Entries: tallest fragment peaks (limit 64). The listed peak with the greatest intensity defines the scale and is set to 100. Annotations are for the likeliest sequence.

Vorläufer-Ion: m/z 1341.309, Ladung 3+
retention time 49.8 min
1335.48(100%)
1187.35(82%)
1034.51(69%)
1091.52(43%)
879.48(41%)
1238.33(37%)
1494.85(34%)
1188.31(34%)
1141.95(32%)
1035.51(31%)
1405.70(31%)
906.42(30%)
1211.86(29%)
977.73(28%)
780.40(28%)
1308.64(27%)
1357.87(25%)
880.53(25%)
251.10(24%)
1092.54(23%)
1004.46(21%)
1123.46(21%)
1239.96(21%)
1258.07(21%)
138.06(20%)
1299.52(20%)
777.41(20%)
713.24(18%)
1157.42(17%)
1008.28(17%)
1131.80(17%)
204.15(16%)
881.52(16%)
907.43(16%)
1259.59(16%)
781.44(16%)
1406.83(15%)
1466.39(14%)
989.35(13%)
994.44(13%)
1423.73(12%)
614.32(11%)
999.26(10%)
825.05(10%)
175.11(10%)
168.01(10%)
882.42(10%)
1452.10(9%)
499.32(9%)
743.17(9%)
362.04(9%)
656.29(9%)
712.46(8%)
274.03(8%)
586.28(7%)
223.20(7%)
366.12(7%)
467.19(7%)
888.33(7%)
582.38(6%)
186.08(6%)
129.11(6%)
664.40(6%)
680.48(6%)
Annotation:
* 175.11 = y1 +R
* 1092.54 = y10
* 1308.64 = y12 +CI
* 1423.73 = y13 +D
* 712.46 = y13^2
* 1004.46 = y18^2
* 1494.85 = y27^2
* 1258.07 = y33^3
* 251.10 = b2 +HL
* 467.19 = b4 +ES
* 614.32 = b5 +F
* 777.41 = b6 +Y
* 906.42 = b7 +E
* 1034.51 = b8 +K
* 1008.28 = b17^2
* 1123.46 = b19^2 +ET
* 1187.35 = b20^2 +K
* 1357.87 = b23^2 +PED
* 977.73 = b25^3 +CI
* 1259.59 = b33^3
* 366.12 = y3-17
* 1238.33 = y22-18^2
* 888.33 = b7-18
* 999.26 = b17-18^2
* 223.20 = a2
* 586.28 = a5
* 1335.48 = precursor-18^3
* 907.43 = b7 13C
* 1035.51 = b8 13C
ID: HLESFYEKPPPGFIKEDETKPEDCIPDVPGN(+0.98)EHAR (long shot, 20%); HLESFYEKPPPGFIKEDETKPEDCIPDVPGNEHAR isolated at M+1 (long shot, 15%)
A deamidated peptide is hard to tell from a heavier isotope of the unmodified one.

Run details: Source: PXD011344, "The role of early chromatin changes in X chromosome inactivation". Sample species: Mus musculus. Nuclear extracts, anti-FLAG M2 magnetic bead IP, on-bead trypsin/LysC digestion, C18 StageTip desalting; nano-LC on 50 cm C18 column, 100 min gradient, Orbitrap Fusion with HCD fragmentation and ion trap MS2; label-free quantification. Conditions of this sample: strain: TX1072 female embryonic stem cell line or derived clone; material: embryonic stem cell nuclear extract; extract: anti-FLAG immunoprecipitation, on-bead digest. Proteins were proteolysed with trypsin. Precursors were fragmented using HCD; instrument: Orbitrap Fusion. Fragment tolerance: 0.5 m/z.